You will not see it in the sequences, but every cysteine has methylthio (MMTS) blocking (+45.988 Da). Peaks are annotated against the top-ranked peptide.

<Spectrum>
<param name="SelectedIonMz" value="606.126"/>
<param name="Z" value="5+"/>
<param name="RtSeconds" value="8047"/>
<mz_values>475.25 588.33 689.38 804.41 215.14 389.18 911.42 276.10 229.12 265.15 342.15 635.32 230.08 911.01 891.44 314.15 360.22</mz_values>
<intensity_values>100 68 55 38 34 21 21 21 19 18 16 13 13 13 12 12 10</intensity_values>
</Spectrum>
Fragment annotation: {"360.22": "y3 +NVK", "475.25": "y4 +D", "588.33": "y5 +I", "689.38": "y6 +T", "804.41": "y7 +D", "891.44": "y8 +S", "276.10": "b2 +M(ox)Q", "389.18": "b3 +I", "635.32": "b5 +FV", "911.01": "b16^2", "215.14": "internal TL", "229.12": "internal EV", "230.08": "internal DN"}
Putative peptide: M(ox)QIFVKTLTGKTITLEVESSDTIDNVK
Assignment confidence: 0.90
Modifications: oxidation on M1 | Monoisotopic mass: 3025.5893 Da | Explained intensity: 86% | Bonds covered: 10 of 26 | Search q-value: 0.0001 | Measured neutral mass: 3025.594 Da | Order taken from the database: M1-Q2, F4-V5, K6-E16, V17-S19, N25-K27

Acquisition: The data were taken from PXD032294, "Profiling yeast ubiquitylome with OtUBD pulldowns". The biological source of the sample is Saccharomyces cerevisiae. The sample was digested using trypsin. Instrument | Q Exactive.